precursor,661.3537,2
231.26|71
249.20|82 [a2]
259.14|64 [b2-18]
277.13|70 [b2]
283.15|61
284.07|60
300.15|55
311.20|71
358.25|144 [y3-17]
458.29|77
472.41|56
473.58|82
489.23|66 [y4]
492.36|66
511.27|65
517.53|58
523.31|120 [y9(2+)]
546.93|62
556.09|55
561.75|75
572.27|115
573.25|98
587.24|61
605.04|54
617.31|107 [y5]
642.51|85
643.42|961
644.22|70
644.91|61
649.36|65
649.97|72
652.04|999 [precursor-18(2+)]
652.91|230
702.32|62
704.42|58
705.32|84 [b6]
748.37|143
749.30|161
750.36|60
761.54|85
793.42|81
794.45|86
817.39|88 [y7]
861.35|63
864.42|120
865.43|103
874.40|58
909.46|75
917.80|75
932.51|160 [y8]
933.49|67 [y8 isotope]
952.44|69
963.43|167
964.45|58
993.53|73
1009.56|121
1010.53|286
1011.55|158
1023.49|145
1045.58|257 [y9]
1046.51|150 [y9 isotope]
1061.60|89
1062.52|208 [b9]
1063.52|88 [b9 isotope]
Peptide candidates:
1. LYLDSLQNDLK [firm]
PTMs: none | Monoisotopic mass: 1320.6925 Da | Error: +0.2 ppm | Explained intensity: 35% | Backbone bonds with an ion: 6 of 10 | Protein match: DUF1995 domain-containing protein (KP509_05G027900, A0A8T2US48) | Species: Ceratopteris richardii | Order not fixed by the main ion series: L1-Y2, S5-L6, N8-D9, L10-K11

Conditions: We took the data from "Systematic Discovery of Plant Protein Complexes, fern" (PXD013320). Source organism: Ceratopteris richardii. The sample: run type: fraction series; material: frond extract; extract: native extract, size exclusion chromatography. The proteins underwent trypsin digestion. The mass spectrometer used for acquisition was Orbitrap Fusion. Fragment m/z values are accurate only to about 0.5.